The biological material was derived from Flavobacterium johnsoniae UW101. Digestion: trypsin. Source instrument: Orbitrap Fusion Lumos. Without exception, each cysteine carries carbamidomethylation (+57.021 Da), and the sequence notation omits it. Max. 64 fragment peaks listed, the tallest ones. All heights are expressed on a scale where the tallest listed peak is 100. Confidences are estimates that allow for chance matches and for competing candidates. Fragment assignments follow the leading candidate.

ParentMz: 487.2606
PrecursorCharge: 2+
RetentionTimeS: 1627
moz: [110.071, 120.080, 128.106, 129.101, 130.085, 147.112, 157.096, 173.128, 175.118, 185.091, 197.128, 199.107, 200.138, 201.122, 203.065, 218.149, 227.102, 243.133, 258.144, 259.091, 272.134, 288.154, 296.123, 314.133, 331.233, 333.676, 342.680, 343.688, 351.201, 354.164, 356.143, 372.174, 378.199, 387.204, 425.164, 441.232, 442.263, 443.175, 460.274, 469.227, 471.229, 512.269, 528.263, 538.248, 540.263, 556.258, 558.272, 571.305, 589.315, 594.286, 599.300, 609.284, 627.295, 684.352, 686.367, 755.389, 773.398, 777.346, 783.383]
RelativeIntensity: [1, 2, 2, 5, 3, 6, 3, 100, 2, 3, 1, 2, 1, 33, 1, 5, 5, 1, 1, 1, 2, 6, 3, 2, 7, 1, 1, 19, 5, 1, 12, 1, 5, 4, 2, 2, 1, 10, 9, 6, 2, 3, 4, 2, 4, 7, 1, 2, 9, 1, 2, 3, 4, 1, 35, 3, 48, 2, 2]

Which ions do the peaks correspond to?
173.128 a2
773.398 y7
686.367 y6
201.122 b2
343.688 y6^2+
356.143 int. PEE
443.175 int. SPEE
460.274 y4
589.315 y5
331.233 y3
469.227 int. PEEL
147.112 y1
288.154 b3
218.149 y2
129.101 y1-18
227.102 int. PE
378.199 y7-18^2+
387.204 y7^2+
540.263 int. PEELA
185.091 int. SP
296.123 int. SPE-18
130.085 y1-17
755.389 y7-18
157.096 int. SP-28
314.133 int. SPE
571.305 y5-18
199.107 int. PE-28
372.174 int. EEL
354.164 int. EEL-18
442.263 y4-18
243.133 int. EL
259.091 int. EE
200.138 y2-18

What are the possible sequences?
SLSPEELAK
Confidence in the match: 99%
Next best: none

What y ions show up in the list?
y1, y2, y3, y4, y5, y6 and y7.

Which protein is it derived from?
UDP-glucuronate decarboxylase (Fjoh_1037, A5FL45), residues 308 to 316.

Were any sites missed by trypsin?
None present.

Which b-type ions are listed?
b2 and b3.